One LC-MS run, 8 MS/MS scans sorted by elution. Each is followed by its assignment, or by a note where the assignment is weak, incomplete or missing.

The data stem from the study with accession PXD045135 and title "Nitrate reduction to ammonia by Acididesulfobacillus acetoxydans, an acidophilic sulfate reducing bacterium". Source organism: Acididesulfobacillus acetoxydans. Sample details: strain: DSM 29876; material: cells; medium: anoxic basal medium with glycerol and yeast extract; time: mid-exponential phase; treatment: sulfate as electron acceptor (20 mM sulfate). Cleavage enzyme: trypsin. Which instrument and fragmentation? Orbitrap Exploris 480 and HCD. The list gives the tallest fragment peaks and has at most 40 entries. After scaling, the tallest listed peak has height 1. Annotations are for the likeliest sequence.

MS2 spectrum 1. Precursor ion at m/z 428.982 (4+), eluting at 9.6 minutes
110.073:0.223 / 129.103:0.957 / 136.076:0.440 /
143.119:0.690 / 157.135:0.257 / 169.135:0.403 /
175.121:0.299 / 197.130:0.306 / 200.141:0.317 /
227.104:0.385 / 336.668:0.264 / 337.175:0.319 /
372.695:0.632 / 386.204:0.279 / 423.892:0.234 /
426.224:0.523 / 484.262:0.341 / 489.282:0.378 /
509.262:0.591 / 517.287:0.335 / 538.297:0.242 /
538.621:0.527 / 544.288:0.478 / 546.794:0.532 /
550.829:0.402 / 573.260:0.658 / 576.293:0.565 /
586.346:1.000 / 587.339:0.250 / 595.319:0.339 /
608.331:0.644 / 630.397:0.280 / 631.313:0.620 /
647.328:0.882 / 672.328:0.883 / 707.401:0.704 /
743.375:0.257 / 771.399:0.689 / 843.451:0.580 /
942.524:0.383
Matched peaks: 175.121 [y1], 426.224 [y3], 573.260 [y4], 672.328 [y5], 336.668 [y5^2], 771.399 [y6], 386.204 [y6^2], 484.262 [y8^2], 538.621 [y14^3], 843.451 [b8], 942.524 [b9], 509.262 [y4-64], 608.331 [y5-64], 707.401 [y6-64], 143.119 [a2], 200.141 [a3], 110.073 [imm. H], 136.076 [imm. Y]
First choice: VAGRYQAPVVVM(ox)HNR (prob. 0.99)
Calculated mass: 1711.8940 Da
Cleavages seen: 8 of 14
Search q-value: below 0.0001
From protein: Dihydropteroate synthase (DEACI_0549, A0A8S0Y1S9)
Location: 255-269
Precursor neutral mass: 1711.899 Da

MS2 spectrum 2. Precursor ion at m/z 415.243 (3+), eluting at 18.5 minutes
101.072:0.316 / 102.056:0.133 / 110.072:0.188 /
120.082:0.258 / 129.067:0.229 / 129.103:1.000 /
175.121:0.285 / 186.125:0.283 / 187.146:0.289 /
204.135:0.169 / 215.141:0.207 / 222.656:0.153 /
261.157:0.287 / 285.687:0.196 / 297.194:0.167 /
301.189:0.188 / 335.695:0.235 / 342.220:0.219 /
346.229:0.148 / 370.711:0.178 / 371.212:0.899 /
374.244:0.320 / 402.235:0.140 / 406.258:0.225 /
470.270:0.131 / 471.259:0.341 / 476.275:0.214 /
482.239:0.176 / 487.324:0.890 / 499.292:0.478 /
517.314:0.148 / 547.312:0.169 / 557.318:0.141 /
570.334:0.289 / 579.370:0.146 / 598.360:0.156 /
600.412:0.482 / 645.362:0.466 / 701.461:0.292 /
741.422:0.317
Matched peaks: 645.362 [y7], 186.125 [b2], 499.292 [b5], 598.360 [b6], 570.334 [y6-18], 102.056 [imm. E]
First choice: GKIEAVGGKVEVG isolated at M+1 (prob. 0.25); other (prob. 0.75)
Precursor neutral mass: 1242.707 Da (M+1 peak)

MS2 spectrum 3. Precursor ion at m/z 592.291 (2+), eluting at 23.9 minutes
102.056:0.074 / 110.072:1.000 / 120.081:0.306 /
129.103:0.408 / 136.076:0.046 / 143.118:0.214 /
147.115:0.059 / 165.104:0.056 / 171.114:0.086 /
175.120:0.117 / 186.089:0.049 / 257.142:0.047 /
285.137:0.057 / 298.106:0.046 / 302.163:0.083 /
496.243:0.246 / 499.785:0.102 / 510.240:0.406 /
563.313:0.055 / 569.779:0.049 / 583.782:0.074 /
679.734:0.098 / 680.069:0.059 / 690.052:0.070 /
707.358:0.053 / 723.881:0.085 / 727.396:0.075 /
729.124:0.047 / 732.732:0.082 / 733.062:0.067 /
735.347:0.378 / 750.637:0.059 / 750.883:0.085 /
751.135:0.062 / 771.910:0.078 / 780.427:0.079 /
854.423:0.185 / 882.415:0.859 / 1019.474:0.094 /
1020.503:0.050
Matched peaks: no ion series assigned
First choice: unidentified
Precursor neutral mass: 1182.567 Da

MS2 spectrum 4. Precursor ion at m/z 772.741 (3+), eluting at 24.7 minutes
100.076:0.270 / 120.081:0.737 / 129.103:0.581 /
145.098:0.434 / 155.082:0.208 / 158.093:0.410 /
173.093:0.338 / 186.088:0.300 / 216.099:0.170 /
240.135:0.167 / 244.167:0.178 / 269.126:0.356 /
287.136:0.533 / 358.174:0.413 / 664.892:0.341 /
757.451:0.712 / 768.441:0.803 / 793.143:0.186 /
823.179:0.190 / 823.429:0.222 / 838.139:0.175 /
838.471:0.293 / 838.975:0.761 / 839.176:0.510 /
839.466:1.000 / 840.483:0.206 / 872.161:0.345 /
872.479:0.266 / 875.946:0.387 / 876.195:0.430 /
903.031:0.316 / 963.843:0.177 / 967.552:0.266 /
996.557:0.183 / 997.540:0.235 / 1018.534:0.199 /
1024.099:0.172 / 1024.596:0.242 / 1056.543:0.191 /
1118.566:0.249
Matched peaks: no ion series assigned
First choice: unidentified
Precursor neutral mass: 2315.201 Da

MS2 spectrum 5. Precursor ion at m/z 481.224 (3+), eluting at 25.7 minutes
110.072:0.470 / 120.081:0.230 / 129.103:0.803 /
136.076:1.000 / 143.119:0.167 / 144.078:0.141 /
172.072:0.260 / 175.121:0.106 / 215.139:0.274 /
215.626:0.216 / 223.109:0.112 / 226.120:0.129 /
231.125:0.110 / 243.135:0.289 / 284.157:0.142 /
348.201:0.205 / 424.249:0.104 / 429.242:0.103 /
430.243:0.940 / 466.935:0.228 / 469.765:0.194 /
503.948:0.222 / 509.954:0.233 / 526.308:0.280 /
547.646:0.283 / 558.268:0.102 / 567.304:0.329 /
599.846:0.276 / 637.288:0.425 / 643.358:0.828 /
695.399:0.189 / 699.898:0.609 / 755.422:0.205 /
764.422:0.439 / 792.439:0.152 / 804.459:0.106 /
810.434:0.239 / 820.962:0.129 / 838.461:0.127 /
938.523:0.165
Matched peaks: no ion series assigned
First choice: no peptide assigned
Precursor neutral mass: 1440.650 Da

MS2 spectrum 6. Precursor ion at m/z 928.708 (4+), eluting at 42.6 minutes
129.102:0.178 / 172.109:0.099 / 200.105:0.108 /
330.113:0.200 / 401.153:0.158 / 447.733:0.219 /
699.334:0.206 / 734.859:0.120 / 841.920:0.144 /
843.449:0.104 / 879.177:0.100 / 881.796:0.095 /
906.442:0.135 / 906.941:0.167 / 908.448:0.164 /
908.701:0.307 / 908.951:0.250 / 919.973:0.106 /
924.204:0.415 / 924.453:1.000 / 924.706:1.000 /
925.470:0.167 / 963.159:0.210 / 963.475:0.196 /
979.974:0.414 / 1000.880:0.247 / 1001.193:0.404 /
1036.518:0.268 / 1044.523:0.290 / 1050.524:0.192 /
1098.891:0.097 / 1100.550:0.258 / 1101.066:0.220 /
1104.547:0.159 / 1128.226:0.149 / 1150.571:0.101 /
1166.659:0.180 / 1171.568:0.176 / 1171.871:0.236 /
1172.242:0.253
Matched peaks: 447.733 [y8^2], 699.334 [y12^2], 734.859 [y13^2], 841.920 [y15^2], 906.442 [y16^2], 979.974 [y17^2], 1036.518 [y18^2], 1100.550 [y19^2], 843.449 [y22^3], 881.796 [y23^3], 963.159 [y25^3], 1044.523 [y27^3], 1098.891 [y28^3], 1171.568 [y30^3], 200.105 [b2], 330.113 [b3-17], 401.153 [b4-17], 172.109 [a2], 924.204 [precursor-18^4], 924.453 [precursor-17^4], 906.941 [y16^2 isotope], 924.706 [precursor-17^4 isotope]
First choice: QAM(ox)AYMLDEDTVKKLFETIAPQYDGRQGGYTR (prob. 0.85); other (prob. 0.15)
Calculated mass: 3710.7709 Da
Cleavages seen: 14 of 31
From protein: Large ribosomal subunit protein bL17 (rplQ, A0A8S0W6V1)
Location: 61-92
Precursor neutral mass: 3710.803 Da

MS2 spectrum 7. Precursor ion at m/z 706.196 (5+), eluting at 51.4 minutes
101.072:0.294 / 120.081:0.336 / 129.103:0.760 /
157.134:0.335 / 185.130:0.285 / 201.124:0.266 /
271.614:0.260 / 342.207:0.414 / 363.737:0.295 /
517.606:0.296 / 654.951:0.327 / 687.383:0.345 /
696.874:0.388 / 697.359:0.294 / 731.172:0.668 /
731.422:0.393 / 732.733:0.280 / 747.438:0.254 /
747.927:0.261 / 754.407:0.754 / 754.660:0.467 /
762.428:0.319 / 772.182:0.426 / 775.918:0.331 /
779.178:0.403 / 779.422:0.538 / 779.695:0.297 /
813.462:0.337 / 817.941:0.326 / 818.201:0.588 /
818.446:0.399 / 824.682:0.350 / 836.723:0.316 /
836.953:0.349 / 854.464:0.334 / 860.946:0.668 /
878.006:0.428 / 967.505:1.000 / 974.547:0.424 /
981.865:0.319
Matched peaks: no ion series assigned
First choice: unassigned
Precursor neutral mass: 3525.944 Da

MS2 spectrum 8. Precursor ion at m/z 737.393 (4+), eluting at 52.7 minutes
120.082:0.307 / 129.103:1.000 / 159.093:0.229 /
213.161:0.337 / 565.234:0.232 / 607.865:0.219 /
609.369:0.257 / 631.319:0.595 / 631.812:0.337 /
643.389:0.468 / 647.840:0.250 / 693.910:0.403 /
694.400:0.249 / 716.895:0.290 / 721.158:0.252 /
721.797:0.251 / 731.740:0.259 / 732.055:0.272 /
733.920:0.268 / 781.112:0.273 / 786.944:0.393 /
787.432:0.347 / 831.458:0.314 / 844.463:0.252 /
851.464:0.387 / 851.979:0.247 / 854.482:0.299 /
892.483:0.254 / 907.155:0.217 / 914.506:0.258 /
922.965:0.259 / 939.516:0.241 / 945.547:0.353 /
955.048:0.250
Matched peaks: no ion series assigned
First choice: unidentified
Precursor neutral mass: 2945.543 Da